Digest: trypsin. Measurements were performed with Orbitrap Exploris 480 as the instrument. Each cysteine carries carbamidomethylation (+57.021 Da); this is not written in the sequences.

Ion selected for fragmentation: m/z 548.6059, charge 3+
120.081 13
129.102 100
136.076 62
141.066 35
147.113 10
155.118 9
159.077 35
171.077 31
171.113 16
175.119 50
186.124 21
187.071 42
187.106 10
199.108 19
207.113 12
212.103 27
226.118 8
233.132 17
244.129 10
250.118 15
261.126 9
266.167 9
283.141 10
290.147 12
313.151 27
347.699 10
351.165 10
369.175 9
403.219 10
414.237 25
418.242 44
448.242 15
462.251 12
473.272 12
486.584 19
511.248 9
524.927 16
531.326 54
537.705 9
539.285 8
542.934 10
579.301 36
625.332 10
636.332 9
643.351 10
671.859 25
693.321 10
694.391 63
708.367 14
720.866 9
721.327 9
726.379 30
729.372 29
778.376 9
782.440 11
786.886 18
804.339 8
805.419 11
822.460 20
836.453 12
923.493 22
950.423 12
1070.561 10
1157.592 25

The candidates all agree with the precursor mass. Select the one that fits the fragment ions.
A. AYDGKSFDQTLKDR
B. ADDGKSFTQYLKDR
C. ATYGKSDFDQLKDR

Best fit: B
Counting the matched b and y ions gives 6 for A, 18 for B and 6 for C.

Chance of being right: 99%
Fragment annotation: 120.081 immonium F | 136.076 immonium Y | 159.077 a2 | 175.119 y1 | 186.124 int(GK) | 187.071 b2 | 244.129 int(KD) | 266.167 y4^2 | 290.147 y2 | 347.699 y5^2 | 403.219 y6-NH3^2 | 418.242 y3 | 448.242 y11^3 | 462.251 y7^2 | 486.584 y12^3 | 524.927 y13^3 | 531.326 y4 | 542.934 parent-NH3^3 | 579.301 y9^2 | 643.351 y10^2 | 671.859 y11^2 | 694.391 y5 | 720.866 y12-NH3^2 | 729.372 y12^2 | 778.376 y13-NH3^2 | 786.886 y13^2 | 805.419 y6-NH3 | 923.493 y7 | 950.423 b9 | 1070.561 y8 | 1157.592 y9